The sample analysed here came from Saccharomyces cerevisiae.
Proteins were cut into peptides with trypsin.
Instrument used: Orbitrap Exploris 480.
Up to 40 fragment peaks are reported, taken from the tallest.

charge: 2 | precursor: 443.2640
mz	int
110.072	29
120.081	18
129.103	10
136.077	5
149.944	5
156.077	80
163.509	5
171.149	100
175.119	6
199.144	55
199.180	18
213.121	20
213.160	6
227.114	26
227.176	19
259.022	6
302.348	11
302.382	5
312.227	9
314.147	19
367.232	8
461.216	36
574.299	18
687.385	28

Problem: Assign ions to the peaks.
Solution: 156.08 (y1+ +H), 227.11 (y2+ +A), 314.15 (y3+ +S), 461.22 (y4+ +F), 574.30 (y5+ +L), 687.39 (y6+ +L), 199.14 (b2+ +VV), 312.23 (b3+ +L), 171.15 (a2+), 199.18 (int. LL-CO), 213.16 (int. VL), 227.18 (int. LL), 110.07 (Imm-H), 120.08 (Imm-F)

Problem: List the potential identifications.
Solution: {"VVLLFSAH": 0.99}

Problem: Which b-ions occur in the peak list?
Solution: b2 and b3.

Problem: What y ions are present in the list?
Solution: y1, y2, y3, y4, y5 and y6.